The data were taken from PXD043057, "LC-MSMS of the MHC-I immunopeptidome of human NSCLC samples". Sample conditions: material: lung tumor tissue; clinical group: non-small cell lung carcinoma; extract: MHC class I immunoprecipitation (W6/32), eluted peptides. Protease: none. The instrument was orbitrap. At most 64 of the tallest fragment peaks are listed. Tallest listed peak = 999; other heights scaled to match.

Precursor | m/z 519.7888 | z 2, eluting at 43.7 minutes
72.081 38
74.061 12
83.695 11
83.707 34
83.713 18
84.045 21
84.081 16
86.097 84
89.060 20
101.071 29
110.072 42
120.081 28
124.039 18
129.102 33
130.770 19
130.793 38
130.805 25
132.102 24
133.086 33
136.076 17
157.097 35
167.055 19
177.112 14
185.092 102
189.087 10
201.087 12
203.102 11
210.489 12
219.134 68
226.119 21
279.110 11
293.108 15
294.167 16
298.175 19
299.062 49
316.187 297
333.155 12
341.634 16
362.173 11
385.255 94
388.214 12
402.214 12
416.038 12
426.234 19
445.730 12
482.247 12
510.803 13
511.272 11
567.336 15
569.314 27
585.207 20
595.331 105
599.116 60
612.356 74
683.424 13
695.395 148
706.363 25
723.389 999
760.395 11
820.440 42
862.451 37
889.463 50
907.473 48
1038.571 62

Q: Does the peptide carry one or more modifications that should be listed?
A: No reportable modification.

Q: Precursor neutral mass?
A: Take the m/z, subtract 1.00728, multiply what remains by 2, and you get 1037.563 Da.

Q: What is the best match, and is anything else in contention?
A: HRSTLQPSL
ID confidence: confident
Runners-up: none found

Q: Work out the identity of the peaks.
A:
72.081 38 n/a
74.061 12 immonium T
83.695 11 n/a
83.707 34 n/a
83.713 18 n/a
84.045 21 immonium Q-17
84.081 16 n/a
86.097 84 immonium L/I
89.060 20 n/a
101.071 29 immonium Q
110.072 42 immonium H
120.081 28 n/a
124.039 18 n/a
129.102 33 n/a
130.770 19 n/a
130.793 38 n/a
130.805 25 n/a
132.102 24 y1
133.086 33 n/a
136.076 17 n/a
157.097 35 int PS-28
167.055 19 n/a
177.112 14 n/a
185.092 102 int PS
189.087 10 int ST
201.087 12 n/a
203.102 11 n/a
210.489 12 n/a
219.134 68 y2
226.119 21 int QP
279.110 11 n/a
293.108 15 n/a
294.167 16 b2
298.175 19 y3-18
299.062 49 n/a
316.187 297 y3
333.155 12 n/a
341.634 16 n/a
362.173 11 n/a
385.255 94 n/a
388.214 12 n/a
402.214 12 b7-17^2
416.038 12 n/a
426.234 19 y4-18
445.730 12 b8-17^2
482.247 12 b4
510.803 13 n/a
511.272 11 prec-17^2
567.336 15 a5
569.314 27 n/a
585.207 20 n/a
595.331 105 b5
599.116 60 n/a
612.356 74 n/a
683.424 13 n/a
695.395 148 a6
706.363 25 b6-17
723.389 999 b6
760.395 11 n/a
820.440 42 b7
862.451 37 n/a
889.463 50 b8-18
907.473 48 b8
1038.571 62 prec

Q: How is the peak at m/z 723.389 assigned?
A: The peak at m/z 723.389 belongs to b6, i.e. the first 6 residues (HRSTLQ), charge 1+.

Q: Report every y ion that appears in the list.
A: y1, y2 and y3.